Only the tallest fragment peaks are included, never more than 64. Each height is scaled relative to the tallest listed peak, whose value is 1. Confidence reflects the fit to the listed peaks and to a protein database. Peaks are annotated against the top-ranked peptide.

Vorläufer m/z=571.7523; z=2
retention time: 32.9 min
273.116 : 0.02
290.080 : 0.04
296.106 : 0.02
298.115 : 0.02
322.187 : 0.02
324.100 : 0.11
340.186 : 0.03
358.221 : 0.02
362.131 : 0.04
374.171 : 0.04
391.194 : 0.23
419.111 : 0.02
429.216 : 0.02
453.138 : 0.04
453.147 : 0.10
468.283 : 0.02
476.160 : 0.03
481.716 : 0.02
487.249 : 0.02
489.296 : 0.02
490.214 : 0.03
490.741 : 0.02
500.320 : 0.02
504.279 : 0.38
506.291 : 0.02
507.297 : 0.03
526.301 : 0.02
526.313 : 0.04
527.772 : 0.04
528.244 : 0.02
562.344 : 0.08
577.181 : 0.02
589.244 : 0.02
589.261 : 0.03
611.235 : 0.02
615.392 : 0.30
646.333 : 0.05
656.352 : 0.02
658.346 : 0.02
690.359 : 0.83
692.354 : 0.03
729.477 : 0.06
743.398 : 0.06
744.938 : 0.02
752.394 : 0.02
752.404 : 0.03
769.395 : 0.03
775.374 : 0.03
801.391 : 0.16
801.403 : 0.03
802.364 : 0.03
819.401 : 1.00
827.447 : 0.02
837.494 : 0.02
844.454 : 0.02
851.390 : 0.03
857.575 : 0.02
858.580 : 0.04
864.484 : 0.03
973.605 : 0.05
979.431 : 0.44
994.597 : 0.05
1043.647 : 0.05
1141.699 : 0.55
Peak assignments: y3 +TDR (391.194) | y4 +L (504.279) | y5 +W (690.359) | y6 +E (819.401) | y7 +C(+57.02) (979.431) | y7^2 (490.214) | b2 +YC(+57.02) (324.100) | b3 +E (453.147) | y2-NH3 (273.116) | y3-NH3 (374.171) | y4-NH3 (487.249) | y6-H2O (801.391) | y6-NH3 (802.364) | a2 (296.106) | int(C(+57.02)E) (290.080) | int(EWL) (429.216) | int(C(+57.02)EW) (476.160) | int(C(+57.02)EWL) (589.244)
Peptide candidates:
1) YC(+57.02)EWLTDR	0.99
Monoisotopic mass: 1141.4862 Da
Error: +3.3 ppm
Bonds covered: 5 of 7
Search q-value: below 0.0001
Species: Chryseobacterium nematophagum
Precursor neutral mass: 1141.490 Da

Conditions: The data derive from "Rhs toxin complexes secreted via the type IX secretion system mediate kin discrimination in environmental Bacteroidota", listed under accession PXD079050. Material from Chryseobacterium nematophagum was analysed. Conditions of this sample: material: culture supernatant (secreted proteins); genotype: wild type; time: overnight culture; extract: TCA precipitation. The proteins had been digested by trypsin. Analysis was carried out on timsTOF HT.